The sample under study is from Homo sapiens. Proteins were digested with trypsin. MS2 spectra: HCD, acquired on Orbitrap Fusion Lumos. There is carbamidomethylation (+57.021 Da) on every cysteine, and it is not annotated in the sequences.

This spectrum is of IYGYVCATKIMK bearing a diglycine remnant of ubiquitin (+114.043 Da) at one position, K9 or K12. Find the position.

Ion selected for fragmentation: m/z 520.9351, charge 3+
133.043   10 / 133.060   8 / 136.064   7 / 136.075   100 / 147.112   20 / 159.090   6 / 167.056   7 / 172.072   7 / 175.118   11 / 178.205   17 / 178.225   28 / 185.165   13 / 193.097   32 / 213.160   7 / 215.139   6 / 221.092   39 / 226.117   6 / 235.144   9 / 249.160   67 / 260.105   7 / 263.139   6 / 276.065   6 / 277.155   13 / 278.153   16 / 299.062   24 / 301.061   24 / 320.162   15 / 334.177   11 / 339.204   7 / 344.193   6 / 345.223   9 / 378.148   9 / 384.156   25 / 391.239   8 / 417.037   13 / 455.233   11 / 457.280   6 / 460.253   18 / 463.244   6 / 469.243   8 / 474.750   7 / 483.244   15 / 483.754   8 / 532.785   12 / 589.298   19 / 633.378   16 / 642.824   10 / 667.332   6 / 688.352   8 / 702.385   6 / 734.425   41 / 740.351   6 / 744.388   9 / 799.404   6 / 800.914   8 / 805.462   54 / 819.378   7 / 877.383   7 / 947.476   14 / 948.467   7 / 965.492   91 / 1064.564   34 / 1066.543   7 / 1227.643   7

The site turns out to be K9: IYGYVCATK[GG]IMK. y1 at 147.112, y2 at 278.153 and y3 at 391.239: consistent with K9, not with K12.

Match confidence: secure, 99%
Interpreted peaks: y1 (147.112), y2 (278.153), y3 (391.239), y4 (633.378), y5 (734.425), y6 (805.462), y7 (965.492), y7^2 (483.244), y8 (1064.564), y8^2 (532.785), y10^2 (642.824), b2 (277.155), b3 (334.177), y7-H2O (947.476), y7-NH3 (948.467), a2 (249.160), internal YG-CO (193.097), internal YG (221.092), internal YV-CO (235.144), internal VC (260.105), internal YV (263.139), internal GYV (320.162), internal TK[GG] (344.193), internal YGY (384.156), internal TK[GG]I (457.280), Imm-C(cam) (133.043), Imm-Y (136.075)